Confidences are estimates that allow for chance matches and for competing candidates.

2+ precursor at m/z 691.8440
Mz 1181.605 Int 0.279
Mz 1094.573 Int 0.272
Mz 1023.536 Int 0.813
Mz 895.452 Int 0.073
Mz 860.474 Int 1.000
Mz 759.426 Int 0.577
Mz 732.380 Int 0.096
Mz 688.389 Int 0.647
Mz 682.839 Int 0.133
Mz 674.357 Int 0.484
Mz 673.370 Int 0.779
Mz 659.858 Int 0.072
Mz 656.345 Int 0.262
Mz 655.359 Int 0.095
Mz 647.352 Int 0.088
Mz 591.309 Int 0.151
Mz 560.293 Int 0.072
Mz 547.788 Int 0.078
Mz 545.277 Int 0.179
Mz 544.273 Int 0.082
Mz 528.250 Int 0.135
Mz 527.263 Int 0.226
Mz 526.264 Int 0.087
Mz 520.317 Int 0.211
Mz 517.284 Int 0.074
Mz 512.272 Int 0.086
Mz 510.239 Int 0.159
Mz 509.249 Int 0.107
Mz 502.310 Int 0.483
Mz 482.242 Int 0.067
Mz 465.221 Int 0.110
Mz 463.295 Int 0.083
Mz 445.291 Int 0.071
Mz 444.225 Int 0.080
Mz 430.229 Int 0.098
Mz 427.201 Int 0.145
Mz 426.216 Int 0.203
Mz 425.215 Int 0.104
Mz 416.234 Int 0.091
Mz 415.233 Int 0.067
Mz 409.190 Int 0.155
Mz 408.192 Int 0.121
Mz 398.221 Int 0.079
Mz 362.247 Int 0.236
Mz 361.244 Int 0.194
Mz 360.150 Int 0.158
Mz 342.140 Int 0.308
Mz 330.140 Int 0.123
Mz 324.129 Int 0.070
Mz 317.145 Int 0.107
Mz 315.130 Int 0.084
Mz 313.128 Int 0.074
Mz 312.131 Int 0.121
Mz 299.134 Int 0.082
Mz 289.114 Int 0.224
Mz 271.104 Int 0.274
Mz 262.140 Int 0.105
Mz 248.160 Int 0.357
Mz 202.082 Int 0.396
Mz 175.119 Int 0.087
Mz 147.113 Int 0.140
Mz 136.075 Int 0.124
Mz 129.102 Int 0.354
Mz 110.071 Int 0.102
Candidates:
* SNSAYTAWGAARK, very high
PTMs: none; Formula: C60H91N19O19; Bonds covered: 9 of 12; From protein: Replication-associated recombination protein A (Amuc_1668, B2UM42); Position in protein: 343-355; Protein's organism: Akkermansia muciniphila
Peak identities:
Mz 1181.605 Int 0.279 y11+
Mz 1094.573 Int 0.272 y10+
Mz 1023.536 Int 0.813 y9+
Mz 895.452 Int 0.073 ?
Mz 860.474 Int 1.000 y8+
Mz 759.426 Int 0.577 y7+
Mz 732.380 Int 0.096 ?
Mz 688.389 Int 0.647 y6+
Mz 682.839 Int 0.133 parent-H2O++
Mz 674.357 Int 0.484 ?
Mz 673.370 Int 0.779 ?
Mz 659.858 Int 0.072 ?
Mz 656.345 Int 0.262 ?
Mz 655.359 Int 0.095 ?
Mz 647.352 Int 0.088 ?
Mz 591.309 Int 0.151 y11++
Mz 560.293 Int 0.072 ?
Mz 547.788 Int 0.078 y10++
Mz 545.277 Int 0.179 ?
Mz 544.273 Int 0.082 ?
Mz 528.250 Int 0.135 ?
Mz 527.263 Int 0.226 ?
Mz 526.264 Int 0.087 ?
Mz 520.317 Int 0.211 ?
Mz 517.284 Int 0.074 ?
Mz 512.272 Int 0.086 y9++
Mz 510.239 Int 0.159 ?
Mz 509.249 Int 0.107 ?
Mz 502.310 Int 0.483 y5+
Mz 482.242 Int 0.067 ?
Mz 465.221 Int 0.110 ?
Mz 463.295 Int 0.083 ?
Mz 445.291 Int 0.071 y4+
Mz 444.225 Int 0.080 ?
Mz 430.229 Int 0.098 ?
Mz 427.201 Int 0.145 ?
Mz 426.216 Int 0.203 ?
Mz 425.215 Int 0.104 ?
Mz 416.234 Int 0.091 ?
Mz 415.233 Int 0.067 ?
Mz 409.190 Int 0.155 ?
Mz 408.192 Int 0.121 ?
Mz 398.221 Int 0.079 ?
Mz 362.247 Int 0.236 ?
Mz 361.244 Int 0.194 ?
Mz 360.150 Int 0.158 b4+
Mz 342.140 Int 0.308 b4-H2O+
Mz 330.140 Int 0.123 ?
Mz 324.129 Int 0.070 ?
Mz 317.145 Int 0.107 ?
Mz 315.130 Int 0.084 ?
Mz 313.128 Int 0.074 ?
Mz 312.131 Int 0.121 ?
Mz 299.134 Int 0.082 ?
Mz 289.114 Int 0.224 b3+
Mz 271.104 Int 0.274 b3-H2O+
Mz 262.140 Int 0.105 ?
Mz 248.160 Int 0.357 ?
Mz 202.082 Int 0.396 b2+
Mz 175.119 Int 0.087 ?
Mz 147.113 Int 0.140 y1+
Mz 136.075 Int 0.124 Y immonium
Mz 129.102 Int 0.354 y1-H2O+
Mz 110.071 Int 0.102 ?

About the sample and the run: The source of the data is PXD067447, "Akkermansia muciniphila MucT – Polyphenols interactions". Species: Akkermansia muciniphila ATCC BAA-835. Recorded for this sample: strain: MucT (ATCC BAA-835); material: cells; medium: basal medium; treatment: vehicle control; time: 21 h. Cleaved with trypsin. The mass spectrometer used was Orbitrap Exploris 480, with HCD as the fragmentation method.